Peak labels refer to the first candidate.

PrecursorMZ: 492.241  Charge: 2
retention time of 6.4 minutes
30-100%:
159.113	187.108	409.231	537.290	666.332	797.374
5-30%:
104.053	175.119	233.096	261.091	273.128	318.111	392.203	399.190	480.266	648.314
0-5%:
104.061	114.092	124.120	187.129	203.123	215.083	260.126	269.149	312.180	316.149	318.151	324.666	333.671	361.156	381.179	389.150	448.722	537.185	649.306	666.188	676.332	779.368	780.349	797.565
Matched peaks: 175.12 is y1+ +R, 312.18 is y2+ +H, 409.23 is y3+ +P, 480.27 is y4+ +A, 537.29 is y5+ +G, 269.15 is y5++, 666.33 is y6+ +E, 333.67 is y6++, 797.37 is y7+ +M, 399.19 is y7++, 448.72 is y8++ +V, 187.11 is b2+ +SV, 318.15 is b3+ +M, 392.20 is y3-NH3+, 649.31 is y6-NH3+, 324.67 is y6-H2O++, 779.37 is y7-H2O+, 780.35 is y7-NH3+, 159.11 is a2+, 233.10 is int ME-CO, 261.09 is int ME, 318.11 is int MEG, 389.15 is int MEGA, 104.05 is Imm-M
Putative IDs:
1) SVMEGAPHR: 0.99
Mods: none | Chemical formula: C40H66N14O13S | Calculated mass: 982.4654 Da | Cleavages seen: 8 of 8 | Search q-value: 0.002 | Order taken from the database: none

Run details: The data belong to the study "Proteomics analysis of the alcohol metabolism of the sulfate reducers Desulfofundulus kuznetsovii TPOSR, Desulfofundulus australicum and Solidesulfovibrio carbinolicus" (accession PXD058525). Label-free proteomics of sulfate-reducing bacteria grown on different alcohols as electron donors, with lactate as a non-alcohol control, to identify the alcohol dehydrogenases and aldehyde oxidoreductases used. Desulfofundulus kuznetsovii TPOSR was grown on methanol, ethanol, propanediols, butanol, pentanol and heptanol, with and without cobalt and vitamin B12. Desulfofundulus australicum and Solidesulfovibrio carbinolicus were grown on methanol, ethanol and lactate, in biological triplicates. The digest was prepared with trypsin. Setup: Orbitrap Exploris 480, HCD.